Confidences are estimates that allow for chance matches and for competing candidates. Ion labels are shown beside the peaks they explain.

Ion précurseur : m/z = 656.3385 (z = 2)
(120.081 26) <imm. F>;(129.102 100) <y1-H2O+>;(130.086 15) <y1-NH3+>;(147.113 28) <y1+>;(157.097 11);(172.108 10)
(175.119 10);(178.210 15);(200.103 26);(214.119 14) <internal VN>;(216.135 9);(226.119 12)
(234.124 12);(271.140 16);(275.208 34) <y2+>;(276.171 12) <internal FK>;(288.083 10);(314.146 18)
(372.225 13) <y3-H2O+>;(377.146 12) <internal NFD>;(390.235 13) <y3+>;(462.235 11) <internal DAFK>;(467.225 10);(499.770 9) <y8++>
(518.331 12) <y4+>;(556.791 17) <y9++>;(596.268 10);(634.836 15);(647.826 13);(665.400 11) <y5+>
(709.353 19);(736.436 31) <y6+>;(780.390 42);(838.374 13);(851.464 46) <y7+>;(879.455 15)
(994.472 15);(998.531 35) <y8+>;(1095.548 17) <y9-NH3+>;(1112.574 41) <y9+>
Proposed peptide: [Acetyl]-GVNFDAFKDKK picked at isotope +1 (prob. 90%)
Modified residues: acetylation on the N-terminus
Molecular formula: C60H91N15O18
Monoisotopic mass: 1309.6667 Da
Explained intensity: 62%
Backbone bonds with an ion: 9 of 10
Precursor neutral mass: 1310.662 Da (M+1 peak)
Order not shown by the fragments: G1-V2

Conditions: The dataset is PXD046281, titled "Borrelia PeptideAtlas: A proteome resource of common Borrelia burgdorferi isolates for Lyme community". The origin of the sample is Borreliella burgdorferi. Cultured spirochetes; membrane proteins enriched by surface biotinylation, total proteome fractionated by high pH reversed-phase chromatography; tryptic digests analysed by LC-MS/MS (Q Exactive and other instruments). Sample conditions: run type: fraction series; strain: B31-5A4; extract: total proteome, high pH reversed-phase fractionation; fraction: fraction 5.